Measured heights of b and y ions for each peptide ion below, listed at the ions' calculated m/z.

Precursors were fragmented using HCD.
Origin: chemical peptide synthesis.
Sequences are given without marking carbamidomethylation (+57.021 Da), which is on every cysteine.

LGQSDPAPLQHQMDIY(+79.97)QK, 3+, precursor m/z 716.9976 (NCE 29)
147.113 7 y1
171.113 7 b2
275.171 2 y2
299.171 12 b3
386.203 2 b4
501.230 13 b5
518.201 11 y3
571.739 2 y8²⁺
631.285 10 y4
669.320 2 b7
740.836 56 y11²⁺
746.312 6 y5
776.355 12 y12²⁺
824.881 100 y13²⁺
877.353 6 y6
882.395 11 y14²⁺
925.911 26 y15²⁺
1018.451 16 y17²⁺
1142.470 7 y8
1480.665 4 y11

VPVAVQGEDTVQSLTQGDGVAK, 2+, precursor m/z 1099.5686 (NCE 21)
367.234 50 b4
374.240 50 y4
466.302 50 b5
594.361 100 b6
775.394 50 y8
1103.569 50 y11
1604.776 50 y16

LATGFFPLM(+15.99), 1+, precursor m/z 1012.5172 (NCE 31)
166.053 20 y1
279.137 14 y2
286.176 1 b3
343.198 1 b4
376.190 100 y3
490.266 6 b5
523.258 23 y4
637.334 4 b6
734.387 1 b7
847.471 1 b8

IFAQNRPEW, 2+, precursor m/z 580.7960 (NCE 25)
205.097 10 y1
261.160 40 b2
332.197 9 b3
415.201 2 y6²⁺
431.193 10 y3
450.720 8 y7²⁺
460.255 2 b4
478.751 4 b8²⁺
524.254 16 y8²⁺
574.298 1 b5
587.294 6 y4
701.337 21 y5
730.399 8 b6
829.395 22 y6
900.432 100 y7
956.495 8 b8
1047.501 23 y8

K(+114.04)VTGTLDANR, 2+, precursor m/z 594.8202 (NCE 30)
175.119 3 y1
289.162 1 y2
342.214 17 b2
360.199 9 y3
443.261 10 b3
475.226 5 y4
500.283 1 b4
588.310 6 y5
689.358 5 y6
746.379 22 y7
847.427 100 y8
946.495 13 y9

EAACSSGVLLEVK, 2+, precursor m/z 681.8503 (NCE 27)
147.113 14 y1
201.087 26 b2
246.181 24 y2
272.124 14 b3
375.224 24 y3
432.155 7 b4
488.308 21 y4
519.187 3 b5
546.292 32 y10²⁺
581.810 13 y11²⁺
601.392 30 y5
606.219 1 b6
617.329 2 y12²⁺
700.460 8 y6
757.482 40 y7
762.309 3 b8
844.514 55 y8
875.393 3 b9
931.546 100 y9
988.477 2 b10
1091.577 42 y10
1117.519 2 b11
1162.614 25 y11

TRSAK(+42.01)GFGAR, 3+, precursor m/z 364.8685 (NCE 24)
175.119 11 y1
225.627 8 y4²⁺
246.156 3 y2
258.156 2 b2
293.669 8 b5²⁺
303.178 68 y3
322.180 7 b6²⁺
339.190 9 y6²⁺
345.188 5 b3
416.225 14 b4
450.246 29 y4
496.275 7 y9²⁺
507.267 100 y5
586.331 13 b5
643.352 34 b6
677.373 4 y6

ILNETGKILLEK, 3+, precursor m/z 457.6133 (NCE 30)
147.113 65 y1
227.175 77 b2
251.665 2 y4²⁺
276.155 63 y2
308.207 1 y5²⁺
341.218 2 b3
372.255 1 y6²⁺
378.716 2 b7²⁺
389.239 85 y3
400.766 12 y7²⁺
451.289 13 y8²⁺
502.324 100 y4
515.811 15 y9²⁺
615.408 80 y5
629.374 24 y11²⁺
743.503 1 y6
756.425 15 b7
800.524 7 y7
869.509 15 b8
901.572 6 y8
982.593 4 b9
1030.614 4 y9
1144.657 5 y10

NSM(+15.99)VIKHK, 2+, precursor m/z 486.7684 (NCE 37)
147.113 96 y1
202.082 36 b2
284.172 100 y2
349.118 43 b3
386.231 6 y6²⁺
412.267 39 y3
429.747 24 y7²⁺
448.186 15 b4
525.351 40 y4
624.419 43 y5
771.455 12 y6
858.487 6 y7

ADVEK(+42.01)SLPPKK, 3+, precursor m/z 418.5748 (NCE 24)
147.113 9 y1
187.071 25 b2
235.160 15 y4²⁺
275.208 2 y2
286.140 3 b3
336.664 2 b6²⁺
372.261 13 y3
415.182 4 b4
420.271 19 y7²⁺
469.313 100 y4
484.792 28 y8²⁺
534.327 64 y9²⁺
582.397 6 y5
585.288 5 b5
591.840 43 y10²⁺
669.429 20 y6
672.320 12 b6
839.535 13 y7
968.578 6 y8

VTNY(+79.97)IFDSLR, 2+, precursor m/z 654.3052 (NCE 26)
175.119 9 y1
201.123 29 b2
288.203 5 y2
315.166 6 b3
375.235 25 y3
490.262 30 y4
554.247 68 y8²⁺
558.196 35 b4
604.771 100 y9²⁺
637.330 74 y5
671.280 13 b5
750.414 55 y6
818.348 4 b6
933.375 4 b7
993.444 38 y7
1107.487 71 y8
1208.535 12 y9

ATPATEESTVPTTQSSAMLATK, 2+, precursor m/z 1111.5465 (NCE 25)
147.113 2 y1
248.160 3 y2
270.145 3 b3
319.198 4 y3
432.282 2 y4
442.230 2 b5
563.322 2 y5
571.272 3 b6
634.359 1 y6
700.315 5 b7
787.347 3 b8
808.423 2 y8
888.395 4 b9
941.459 2 y18²⁺
987.463 13 b10
1025.504 19 y20²⁺
1037.530 1 y10
1235.630 100 y12
1334.698 9 y13
1435.746 5 y14
1522.778 5 y15
1651.821 3 y16
1881.911 1 y18

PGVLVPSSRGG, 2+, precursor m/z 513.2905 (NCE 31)
155.081 21 b2
254.150 38 b3
280.643 1 y6²⁺
367.234 36 b4
463.226 1 y5
466.302 12 b5
560.279 100 y6
659.347 27 y7
772.431 25 y8
871.500 5 y9
928.521 11 y10

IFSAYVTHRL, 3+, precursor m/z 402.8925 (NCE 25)
213.135 1 y3²⁺
261.160 13 b2
263.658 5 y4²⁺
288.203 6 y2
313.193 7 y5²⁺
348.192 1 b3
394.724 33 y6²⁺
425.262 16 y3
430.243 24 y7²⁺
473.759 100 y8²⁺
526.310 66 y4
538.288 18 b9²⁺
547.293 91 y9²⁺
582.292 1 b5
625.378 39 y5
788.441 26 y6
859.478 12 y7
946.510 5 y8